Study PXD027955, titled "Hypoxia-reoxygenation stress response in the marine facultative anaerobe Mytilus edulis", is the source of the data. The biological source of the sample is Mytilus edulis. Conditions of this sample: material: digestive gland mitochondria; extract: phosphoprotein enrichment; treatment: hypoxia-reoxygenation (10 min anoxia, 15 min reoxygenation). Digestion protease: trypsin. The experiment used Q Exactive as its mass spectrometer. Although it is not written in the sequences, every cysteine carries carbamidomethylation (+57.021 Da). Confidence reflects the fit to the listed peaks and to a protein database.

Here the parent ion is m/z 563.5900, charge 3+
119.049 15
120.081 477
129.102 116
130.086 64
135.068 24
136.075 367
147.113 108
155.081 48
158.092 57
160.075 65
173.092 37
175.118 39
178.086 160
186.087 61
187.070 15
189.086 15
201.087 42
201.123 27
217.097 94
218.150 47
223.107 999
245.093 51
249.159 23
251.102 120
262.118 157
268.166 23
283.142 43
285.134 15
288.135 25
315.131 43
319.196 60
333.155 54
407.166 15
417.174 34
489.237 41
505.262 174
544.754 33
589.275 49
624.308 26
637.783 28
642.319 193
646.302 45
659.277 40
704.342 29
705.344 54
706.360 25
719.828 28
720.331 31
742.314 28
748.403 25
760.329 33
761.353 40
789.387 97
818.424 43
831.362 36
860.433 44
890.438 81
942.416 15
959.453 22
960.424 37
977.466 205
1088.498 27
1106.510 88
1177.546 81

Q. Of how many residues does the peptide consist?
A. 15 residues.

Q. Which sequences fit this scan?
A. SYFNAESTFHGETAK
Chance of being right: 0.99

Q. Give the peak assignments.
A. 147.113 y1; 218.150 y2; 319.196 y3; 505.262 y5; 642.319 y6; 789.387 y7; 890.438 y8; 977.466 y9; 489.237 y9++; 1106.510 y10; 1177.546 y11; 589.275 y11++; 646.302 y12++; 719.828 y13++; 251.102 b2; 129.102 y1-H2O; 130.086 y1-NH3; 201.123 y2-NH3; 624.308 y6-H2O; 959.453 y9-H2O; 1088.498 y10-H2O; 544.754 y10-H2O++; 637.783 y12-NH3++; 223.107 a2; 155.081 int TA-H2O; 158.092 int NA-CO; 173.092 int TA; 186.087 int NA; 187.070 int GE; 189.086 int ST; 201.087 int AE; 262.118 int FN; 285.134 int FH; 315.131 int NAE; 333.155 int FNA; 120.081 imm. F; 136.075 imm. Y; 720.331 y13++ isotope

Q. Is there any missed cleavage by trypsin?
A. The peptide contains none.

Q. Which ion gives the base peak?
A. The peak at m/z 223.107 comes from a2, that is, the first 2 residues (SY), charge 1+, minus CO.

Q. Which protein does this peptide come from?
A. Reverse transcriptase domain-containing protein (MEDL_15086, A0A8S3QXR4), residues 1197 to 1211; number of other genes with the same peptide: 1.